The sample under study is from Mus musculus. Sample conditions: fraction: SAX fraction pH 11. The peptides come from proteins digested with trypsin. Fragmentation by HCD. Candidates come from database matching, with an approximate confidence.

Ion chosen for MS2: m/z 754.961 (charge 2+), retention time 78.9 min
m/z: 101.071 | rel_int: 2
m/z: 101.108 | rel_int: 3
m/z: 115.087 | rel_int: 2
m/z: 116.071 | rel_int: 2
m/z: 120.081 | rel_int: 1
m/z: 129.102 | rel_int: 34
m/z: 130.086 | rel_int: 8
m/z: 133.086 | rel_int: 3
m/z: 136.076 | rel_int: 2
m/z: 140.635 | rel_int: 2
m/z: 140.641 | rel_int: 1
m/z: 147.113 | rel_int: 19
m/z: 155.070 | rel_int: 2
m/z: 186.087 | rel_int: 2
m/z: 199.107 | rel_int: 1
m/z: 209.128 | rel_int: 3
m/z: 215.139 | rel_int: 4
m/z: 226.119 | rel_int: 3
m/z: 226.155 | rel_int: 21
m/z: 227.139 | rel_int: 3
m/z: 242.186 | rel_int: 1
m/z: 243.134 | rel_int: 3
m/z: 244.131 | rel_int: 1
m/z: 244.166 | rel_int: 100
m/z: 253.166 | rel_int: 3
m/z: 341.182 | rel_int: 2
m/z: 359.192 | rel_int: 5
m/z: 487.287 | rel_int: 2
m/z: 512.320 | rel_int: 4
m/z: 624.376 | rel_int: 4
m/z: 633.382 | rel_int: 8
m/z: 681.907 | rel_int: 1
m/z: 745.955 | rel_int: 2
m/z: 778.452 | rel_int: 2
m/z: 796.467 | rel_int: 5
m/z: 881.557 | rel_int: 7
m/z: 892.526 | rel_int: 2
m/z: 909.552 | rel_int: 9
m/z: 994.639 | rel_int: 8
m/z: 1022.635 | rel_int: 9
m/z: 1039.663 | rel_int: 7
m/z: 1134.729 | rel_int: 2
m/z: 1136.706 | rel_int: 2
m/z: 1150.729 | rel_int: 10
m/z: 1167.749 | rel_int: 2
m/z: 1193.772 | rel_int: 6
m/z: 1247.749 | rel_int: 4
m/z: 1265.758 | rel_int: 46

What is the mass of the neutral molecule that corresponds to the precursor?
Mass (neutral) 1507.907 Da, computed as (m/z − 1.00728) × 2.

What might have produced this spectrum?
1. ELLRVGQLLKDPK [0.99]

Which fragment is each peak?
101.071 -> Imm-Q; 101.108 -> Imm-K; 129.102 -> y1-H2O; 130.086 -> y1-NH3; 147.113 -> y1; 186.087 -> int. GQ; 215.139 -> a2; 226.155 -> y2-H2O; 227.139 -> y2-NH3; 242.186 -> int. LK; 243.134 -> b2; 244.131 -> int. KD; 244.166 -> y2; 341.182 -> y3-H2O; 359.192 -> y3; 487.287 -> y4; 512.320 -> b4; 624.376 -> b11-H2O++; 633.382 -> b11++; 681.907 -> b12++; 745.955 -> precursor-H2O++; 778.452 -> b7-H2O; 796.467 -> b7; 881.557 -> a8; 892.526 -> b8-NH3; 909.552 -> b8; 994.639 -> a9; 1022.635 -> b9; 1150.729 -> b10; 1247.749 -> b11-H2O; 1265.758 -> b11

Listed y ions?
y1, y2, y3 and y4.

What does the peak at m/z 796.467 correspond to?
m/z: 796.467 | Ion: b7 | Description: the first 7 residues (ELLRVGQ), charge 1+